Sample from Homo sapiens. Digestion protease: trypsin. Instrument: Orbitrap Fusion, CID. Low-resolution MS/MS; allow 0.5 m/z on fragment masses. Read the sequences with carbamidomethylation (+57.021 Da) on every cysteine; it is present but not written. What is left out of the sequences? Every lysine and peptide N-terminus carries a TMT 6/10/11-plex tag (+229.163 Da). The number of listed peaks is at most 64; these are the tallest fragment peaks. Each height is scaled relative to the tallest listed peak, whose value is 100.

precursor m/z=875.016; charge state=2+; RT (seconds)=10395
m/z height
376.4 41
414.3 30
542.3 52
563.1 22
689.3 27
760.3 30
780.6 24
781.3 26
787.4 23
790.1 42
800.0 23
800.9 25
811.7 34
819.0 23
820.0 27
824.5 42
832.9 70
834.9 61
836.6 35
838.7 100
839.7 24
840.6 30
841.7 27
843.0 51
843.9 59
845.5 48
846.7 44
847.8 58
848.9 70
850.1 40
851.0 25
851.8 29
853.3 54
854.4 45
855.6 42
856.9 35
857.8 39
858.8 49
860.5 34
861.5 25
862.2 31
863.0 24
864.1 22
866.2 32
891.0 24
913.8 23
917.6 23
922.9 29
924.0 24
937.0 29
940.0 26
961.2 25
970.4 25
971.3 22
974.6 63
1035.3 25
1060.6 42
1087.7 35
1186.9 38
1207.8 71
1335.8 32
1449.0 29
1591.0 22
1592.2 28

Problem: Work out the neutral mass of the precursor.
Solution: 1748.017 Da, i.e. (m/z − 1.00728) × 2.

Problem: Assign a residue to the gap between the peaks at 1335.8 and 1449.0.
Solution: For a gap of 113.2, the match is leucine or isoleucine (L/I), with residue mass 113.1.

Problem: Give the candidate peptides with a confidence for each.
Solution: ALQFADVIVLFGAR
Certainty: 99%

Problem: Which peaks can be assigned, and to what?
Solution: 414.3 b2, 542.3 b3, 563.1 y5, 689.3 b4, 760.3 b5, 866.2 precursor-H2O++, 974.6 b7, 1060.6 y10, 1087.7 b8, 1186.9 b9, 1207.8 y11, 1335.8 y12, 1449.0 y13

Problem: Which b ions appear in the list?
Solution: b2, b3, b4, b5, b7, b8 and b9.

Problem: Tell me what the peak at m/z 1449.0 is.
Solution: Ion y13 is the peak at m/z 1449.0: the last 13 residues (LQFADVIVLFGAR), charge 1+.

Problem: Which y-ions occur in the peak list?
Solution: y5, y10, y11, y12 and y13.